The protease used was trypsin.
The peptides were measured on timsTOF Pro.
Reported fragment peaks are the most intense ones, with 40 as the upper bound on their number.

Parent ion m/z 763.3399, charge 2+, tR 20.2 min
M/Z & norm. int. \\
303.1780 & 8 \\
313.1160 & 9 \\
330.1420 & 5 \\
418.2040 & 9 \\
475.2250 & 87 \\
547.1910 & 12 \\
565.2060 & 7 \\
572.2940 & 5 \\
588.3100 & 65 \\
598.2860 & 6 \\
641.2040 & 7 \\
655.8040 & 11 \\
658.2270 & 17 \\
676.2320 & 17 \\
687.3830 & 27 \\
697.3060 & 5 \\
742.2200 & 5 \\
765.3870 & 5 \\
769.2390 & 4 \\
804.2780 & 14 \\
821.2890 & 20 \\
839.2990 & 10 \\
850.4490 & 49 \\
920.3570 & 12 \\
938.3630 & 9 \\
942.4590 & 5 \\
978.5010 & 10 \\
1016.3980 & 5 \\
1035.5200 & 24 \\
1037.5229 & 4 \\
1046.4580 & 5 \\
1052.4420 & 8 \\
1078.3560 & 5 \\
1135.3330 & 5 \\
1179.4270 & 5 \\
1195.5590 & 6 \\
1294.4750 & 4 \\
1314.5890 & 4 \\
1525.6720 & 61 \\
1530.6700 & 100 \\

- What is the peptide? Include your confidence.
  ESNC(cam)GQYVIGDQR (confidence 99%)

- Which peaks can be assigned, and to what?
  303.1780 (y_2+) | 313.1160 (b_3-H2O+) | 418.2040 (y_3+) | 475.2250 (y_4+) | 588.3100 (y_5+) | 598.2860 (y_10++) | 658.2270 (b_6-H2O+) | 676.2320 (b_6+) | 687.3830 (y_6+) | 821.2890 (b_7-H2O+) | 839.2990 (b_7+) | 850.4490 (y_7+) | 920.3570 (b_8-H2O+) | 938.3630 (b_8+) | 978.5010 (y_8+) | 1035.5200 (y_9+) | 1195.5590 (y_10+) | 1525.6720 (precursor+)

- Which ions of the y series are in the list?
  y2, y3, y4, y5, y6, y7, y8, y9 and y10.